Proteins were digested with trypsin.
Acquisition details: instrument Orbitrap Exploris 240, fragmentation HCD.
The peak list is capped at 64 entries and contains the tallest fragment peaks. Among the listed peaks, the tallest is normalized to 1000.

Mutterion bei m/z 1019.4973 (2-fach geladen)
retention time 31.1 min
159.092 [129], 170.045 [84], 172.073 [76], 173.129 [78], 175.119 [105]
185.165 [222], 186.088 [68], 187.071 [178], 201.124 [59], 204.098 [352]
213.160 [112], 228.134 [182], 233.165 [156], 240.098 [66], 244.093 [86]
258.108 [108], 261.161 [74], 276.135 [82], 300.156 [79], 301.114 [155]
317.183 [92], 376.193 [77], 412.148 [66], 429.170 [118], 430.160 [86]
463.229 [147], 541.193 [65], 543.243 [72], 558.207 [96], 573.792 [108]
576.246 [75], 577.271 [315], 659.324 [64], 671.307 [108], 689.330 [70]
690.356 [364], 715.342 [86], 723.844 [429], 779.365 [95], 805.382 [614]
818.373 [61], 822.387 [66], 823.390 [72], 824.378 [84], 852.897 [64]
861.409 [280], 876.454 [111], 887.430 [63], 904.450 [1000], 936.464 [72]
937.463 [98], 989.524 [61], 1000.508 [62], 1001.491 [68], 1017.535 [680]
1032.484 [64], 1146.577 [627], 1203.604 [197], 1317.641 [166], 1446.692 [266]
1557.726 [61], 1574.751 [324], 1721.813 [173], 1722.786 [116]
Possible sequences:
1. LGEYNIEVVEGNEQFINA - 90%
Molecular formula: C90H136N22O32
Calculated monoisotopic mass: 2036.9691 Da
Matched intensity: 43%
Backbone bonds with an ion: 12 of 17
Observed mass: 2036.980 Da
Residues whose order the peaks leave open: L1-E3, E7-V9, N17-A18
Peak assignments:
186.088  y2-H2O
187.071  y2-NH3
204.098  y2
300.156  b3
301.114  int EGN
317.183  y3
430.160  int EGNE
463.229  b4
577.271  b5
690.356  b6
818.373  y7-NH3
1000.508  b9-NH3
1017.535  b9
1146.577  b10
1203.604  b11
1317.641  b12
1446.692  b13
1557.726  b14-NH3
1574.751  b14
1721.813  b15